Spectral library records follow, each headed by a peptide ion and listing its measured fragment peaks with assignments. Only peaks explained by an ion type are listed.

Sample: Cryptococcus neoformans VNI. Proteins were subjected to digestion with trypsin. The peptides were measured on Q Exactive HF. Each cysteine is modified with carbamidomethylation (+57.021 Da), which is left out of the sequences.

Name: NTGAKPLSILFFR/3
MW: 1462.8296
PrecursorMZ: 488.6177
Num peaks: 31
60.0451 2 imm(S)
70.0658 8 imm(P)
74.0607 4 imm(T)
84.0813 3 imm(K-NH3)
86.0969 100 imm(L/I)
87.0558 12 a1
120.0810 6 imm(F)
129.0660 2 internal GA
173.1284 5 internal LS-CO
175.1189 8 y1
183.1497 2 internal PL-CO
188.1029 14 a2
199.1805 2 internal IL-CO
200.1393 3 internal AK
201.1234 3 internal LS
211.1438 1 internal PL
216.0978 12 b2
227.1754 1 internal IL
257.1608 2 internal GAK
291.6736 2 y4++
305.1599 1 y2-NH3
322.1871 7 y2
469.2555 25 y3
560.8458 2 y9++
582.3395 22 y4
624.8759 4 y11++
695.4233 3 y5
751.4023 1 b8-H2O
769.4222 2 b8
782.4562 2 y6
992.5883 1 y8
Confidence: high, 99%

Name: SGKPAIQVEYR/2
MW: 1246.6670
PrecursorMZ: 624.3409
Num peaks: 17
70.0659 6 imm(P)
84.0815 19 imm(K-NH3)
86.0971 12 imm(L/I)
175.1192 9 y1
255.1453 14 b3-H2O
273.1559 100 b3
338.1824 41 y2
370.2081 13 b4
441.2461 11 b5
467.2257 9 y3
488.2674 29 y8++
552.3156 19 y9++
554.3296 15 b6
566.2950 13 y4
694.3522 17 y5
807.4373 8 y6
975.5258 30 y8
Confidence: high, 99%

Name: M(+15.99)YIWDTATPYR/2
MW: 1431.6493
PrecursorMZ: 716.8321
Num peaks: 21
70.0657 4 imm(P)
74.0605 6 imm(T)
86.0969 38 imm(L/I)
136.0756 3 imm(Y)
159.0916 5 imm(W)
175.1186 9 y1
247.1071 6 b2-CH4SO
283.1105 59 a2
300.1710 3 internal IW
311.1054 75 b2
360.1904 12 b3-CH4SO
396.1943 8 a3
406.1784 3 b3-H2O
424.1893 100 b3
435.2345 35 y3
536.2828 19 y4
607.3175 12 y5
610.2682 8 b4
708.3672 14 y6
823.3946 13 y7
1009.4724 4 y8
Confidence: high, 99%

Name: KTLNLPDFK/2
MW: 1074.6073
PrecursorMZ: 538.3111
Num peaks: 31
70.0657 9 imm(P)
84.0813 58 imm(K-NH3)
86.0969 29 imm(L/I)
101.1077 10 a1
120.0810 26 imm(F)
129.1023 91 y1-H2O
130.0863 10 y1-NH3
147.1128 30 y1
187.1441 4 internal TL-CO
212.1393 3 b2-H2O
213.1230 3 b2-NH3
215.1384 3 internal TL
228.1340 3 internal LN
230.1501 7 b2
276.1704 8 y2-H2O
294.1810 100 y2
343.2337 3 b3
440.2487 3 b4-NH3
474.2669 8 y8++
488.2489 2 y4-H2O
506.2608 18 y4
529.3050 5 parent-H2O++
529.8019 11 parent-NH3++
542.3686 3 a5
553.3337 5 b5-NH3
570.3618 9 b5
619.3442 4 y5
733.3837 3 y6
782.4398 23 b7
846.4690 5 y7
947.5195 3 y8
Confidence: high, 99%

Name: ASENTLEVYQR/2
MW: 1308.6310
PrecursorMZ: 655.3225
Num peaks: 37
72.0813 9 imm(V)
84.0448 7 imm(E-H2O)
86.0969 28 imm(L/I)
102.0553 38 imm(E)
131.0815 21 a2
141.0658 24 b2-H2O
159.0764 49 b2
175.1189 42 y1
199.0706 13 internal SE-H2O
216.0978 15 internal NT
217.0818 9 internal SE
226.0816 7 internal EN-H2O
244.0929 19 internal EN
270.1083 55 b3-H2O
288.1183 12 b3
303.1773 37 y2
327.1284 12 internal ENT-H2O
331.1244 11 internal SEN
345.1385 4 internal ENT
374.1673 5 a4
402.1622 20 b4
432.1739 4 internal SENT
466.2406 100 y3
485.1980 18 b5-H2O
486.1836 8 b5-NH3
502.7628 4 y8-H2O++
503.2096 26 b5
565.3088 82 y4
588.2987 5 a6
598.2823 17 b6-H2O
599.2718 8 b6-NH3
616.2930 8 b6
646.3189 17 parent-H2O++
694.3514 90 y5
807.4359 39 y6
908.4816 9 y7
1022.5174 5 y8
Confidence: high, 99%